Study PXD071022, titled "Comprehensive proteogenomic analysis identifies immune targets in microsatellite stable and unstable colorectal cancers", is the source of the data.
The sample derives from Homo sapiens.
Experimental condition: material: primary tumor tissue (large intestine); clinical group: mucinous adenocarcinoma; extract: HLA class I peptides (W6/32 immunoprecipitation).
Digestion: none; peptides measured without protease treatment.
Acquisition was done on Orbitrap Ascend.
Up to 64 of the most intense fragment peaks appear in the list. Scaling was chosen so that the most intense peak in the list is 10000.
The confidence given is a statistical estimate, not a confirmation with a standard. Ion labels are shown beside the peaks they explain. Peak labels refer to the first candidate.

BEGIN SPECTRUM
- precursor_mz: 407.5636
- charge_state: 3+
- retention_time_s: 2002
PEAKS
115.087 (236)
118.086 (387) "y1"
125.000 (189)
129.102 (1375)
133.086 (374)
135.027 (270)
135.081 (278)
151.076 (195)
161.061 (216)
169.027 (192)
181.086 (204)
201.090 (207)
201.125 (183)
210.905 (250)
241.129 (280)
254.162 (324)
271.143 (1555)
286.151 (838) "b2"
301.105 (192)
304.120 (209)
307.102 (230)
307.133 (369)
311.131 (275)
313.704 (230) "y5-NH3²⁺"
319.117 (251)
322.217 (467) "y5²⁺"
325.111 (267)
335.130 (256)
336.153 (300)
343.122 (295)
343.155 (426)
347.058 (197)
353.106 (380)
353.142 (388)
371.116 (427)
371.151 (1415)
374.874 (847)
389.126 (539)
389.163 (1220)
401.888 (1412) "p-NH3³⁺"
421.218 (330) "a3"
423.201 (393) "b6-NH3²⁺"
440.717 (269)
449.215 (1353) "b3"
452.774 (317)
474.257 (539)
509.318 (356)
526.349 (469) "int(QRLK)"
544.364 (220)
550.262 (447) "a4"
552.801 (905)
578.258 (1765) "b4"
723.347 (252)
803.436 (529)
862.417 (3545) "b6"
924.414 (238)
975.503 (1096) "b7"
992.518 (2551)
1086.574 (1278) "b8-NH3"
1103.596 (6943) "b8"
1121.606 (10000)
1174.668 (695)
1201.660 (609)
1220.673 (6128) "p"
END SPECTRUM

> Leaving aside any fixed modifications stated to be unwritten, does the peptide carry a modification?
No modification to report.

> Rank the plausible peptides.
REYEQRLKV
Reliability: 0.99
Next best: none in contention